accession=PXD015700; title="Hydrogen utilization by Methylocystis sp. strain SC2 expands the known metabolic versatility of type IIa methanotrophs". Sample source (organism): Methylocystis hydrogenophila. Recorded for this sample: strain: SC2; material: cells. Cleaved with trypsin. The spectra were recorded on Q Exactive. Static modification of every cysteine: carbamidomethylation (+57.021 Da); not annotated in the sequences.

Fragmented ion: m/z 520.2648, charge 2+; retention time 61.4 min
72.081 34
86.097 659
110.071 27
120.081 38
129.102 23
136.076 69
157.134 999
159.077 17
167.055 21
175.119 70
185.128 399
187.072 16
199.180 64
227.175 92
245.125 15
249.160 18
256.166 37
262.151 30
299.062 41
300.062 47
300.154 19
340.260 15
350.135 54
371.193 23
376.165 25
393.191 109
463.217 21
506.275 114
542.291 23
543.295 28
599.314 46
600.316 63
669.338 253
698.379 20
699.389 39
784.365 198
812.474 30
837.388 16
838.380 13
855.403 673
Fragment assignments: 86.097 Imm-L/I, 120.081 Imm-F, 157.134 a2, 159.077 int AD-CO, 175.119 y1, 185.128 b2, 187.072 int AD, 245.125 y2-NH3, 262.151 y2, 300.154 b3, 350.135 int DFS, 376.165 y3-NH3, 393.191 y3, 463.217 int DFSL, 506.275 y4, 837.388 y7-H2O, 838.380 y7-NH3, 855.403 y7
Putative peptide: LADFSLMSR
Probability correct: 99%
Lower-ranked matches: none
Molecular formula: C45H74N12O14S; Monoisotopic mass: 1038.5168 Da; Share of listed intensity explained: 73%; Bond coverage: 6 of 8; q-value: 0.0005; From protein: Multidrug transporter (LMG27198_15630, A0A9W6LRN0); Protein positions: 768-776; Neutral mass: 1038.515 Da; Order not fixed by the main ion series: L1-A2, F4-S5